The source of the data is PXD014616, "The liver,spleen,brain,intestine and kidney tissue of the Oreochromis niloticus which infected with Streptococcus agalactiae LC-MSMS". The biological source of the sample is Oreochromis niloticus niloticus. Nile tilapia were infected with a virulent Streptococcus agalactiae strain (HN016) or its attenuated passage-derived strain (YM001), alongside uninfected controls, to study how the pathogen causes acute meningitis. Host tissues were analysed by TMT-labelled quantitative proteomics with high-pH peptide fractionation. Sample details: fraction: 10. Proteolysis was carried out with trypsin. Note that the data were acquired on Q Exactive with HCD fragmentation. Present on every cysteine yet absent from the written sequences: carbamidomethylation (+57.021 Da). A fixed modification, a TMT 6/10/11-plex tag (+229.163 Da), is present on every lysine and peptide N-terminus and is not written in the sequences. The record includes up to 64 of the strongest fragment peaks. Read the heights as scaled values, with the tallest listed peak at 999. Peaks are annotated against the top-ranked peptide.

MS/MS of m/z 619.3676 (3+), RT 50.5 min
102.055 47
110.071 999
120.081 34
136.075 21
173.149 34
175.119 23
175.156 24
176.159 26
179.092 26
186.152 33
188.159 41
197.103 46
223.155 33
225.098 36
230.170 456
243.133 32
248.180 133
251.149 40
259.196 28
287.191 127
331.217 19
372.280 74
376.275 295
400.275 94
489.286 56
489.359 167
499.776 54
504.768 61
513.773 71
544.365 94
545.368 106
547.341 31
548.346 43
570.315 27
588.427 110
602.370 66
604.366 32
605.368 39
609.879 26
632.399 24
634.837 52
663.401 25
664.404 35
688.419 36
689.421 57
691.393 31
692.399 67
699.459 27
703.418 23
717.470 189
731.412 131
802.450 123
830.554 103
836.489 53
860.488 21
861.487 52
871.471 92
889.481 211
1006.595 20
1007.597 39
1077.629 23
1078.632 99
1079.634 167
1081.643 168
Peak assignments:
110.071 imm. H
230.170 whole tag
376.275 y1
889.481 b7
717.470 y4
489.359 y2
731.412 b5
802.450 b6
588.427 y3
830.554 y5
871.471 b7-H2O
513.773 b8^2+
602.370 b4
504.768 b8-H2O^2+
489.286 b3
861.487 a7
634.837 b10^2+
102.055 imm. E
197.103 SH-CO internal
251.149 HL internal
225.098 SH internal
223.155 HL-CO internal
243.133 LE internal
699.459 y4-H2O
570.315 b9^2+
703.418 a5
331.217 b1
Best hit: TGTLEASHLEVIK
Assignment confidence: 0.50
Alternatives: TGTLEASHLEVLK, 0.50
Likely also present: GLFGSPAK [z=2] - b2 400.275, y3 544.365, b3 547.341, b4 604.366, y5 688.419, b5 691.393